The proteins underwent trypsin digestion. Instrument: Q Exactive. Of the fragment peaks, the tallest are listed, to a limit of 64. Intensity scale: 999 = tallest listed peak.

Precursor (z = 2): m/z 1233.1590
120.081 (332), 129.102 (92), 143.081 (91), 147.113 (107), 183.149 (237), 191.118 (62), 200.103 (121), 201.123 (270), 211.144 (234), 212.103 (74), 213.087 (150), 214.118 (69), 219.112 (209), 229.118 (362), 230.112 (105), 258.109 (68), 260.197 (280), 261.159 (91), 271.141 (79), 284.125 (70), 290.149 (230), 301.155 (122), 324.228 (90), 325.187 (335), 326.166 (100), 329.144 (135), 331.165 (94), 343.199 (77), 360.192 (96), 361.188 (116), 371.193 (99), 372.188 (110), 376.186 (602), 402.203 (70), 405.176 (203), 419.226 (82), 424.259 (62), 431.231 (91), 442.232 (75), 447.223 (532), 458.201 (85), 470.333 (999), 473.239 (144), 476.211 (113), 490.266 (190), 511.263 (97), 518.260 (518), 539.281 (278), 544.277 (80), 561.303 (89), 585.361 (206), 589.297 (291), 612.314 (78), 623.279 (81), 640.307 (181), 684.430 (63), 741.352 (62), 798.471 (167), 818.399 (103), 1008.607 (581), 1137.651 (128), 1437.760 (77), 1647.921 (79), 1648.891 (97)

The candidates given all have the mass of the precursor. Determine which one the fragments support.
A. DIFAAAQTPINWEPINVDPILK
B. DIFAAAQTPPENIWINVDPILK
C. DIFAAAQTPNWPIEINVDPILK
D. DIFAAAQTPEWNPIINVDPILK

DIFAAAQTPINWEPINVDPILK (A). Matching b and y ions: 16 for A, 13 for B, 13 for C and 13 for D.

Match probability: 99%
Explained peaks: y1 (147.113); y2 (260.197); y4 (470.333); y5 (585.361); y6 (684.430); y7 (798.471); y9 (1008.607); y10 (1137.651); y12 (1437.760); y14 (1647.921); b2 (229.118); b3 (376.186); b4 (447.223); b5 (518.260); b6 (589.297); b8 (818.399); y1-H2O (129.102); a2 (201.123); a4 (419.226); a5 (490.266); a6 (561.303); int AA (143.081); int PI-CO (183.149); int FA-CO (191.118); int AQ (200.103); int PI (211.144); int QT-H2O (212.103); int DP (213.087); int NV (214.118); int FA (219.112); int QT (230.112); int IF (261.159); int AAQ (271.141); int FAA (290.149); int PIL (324.228); int PIN (325.187); int NVD (329.144); int FAAA (361.188); int AAQT (372.188); int INVD (442.232); int PINW (511.263); int PINVD (539.281); int PINWE (640.307); F immonium (120.081)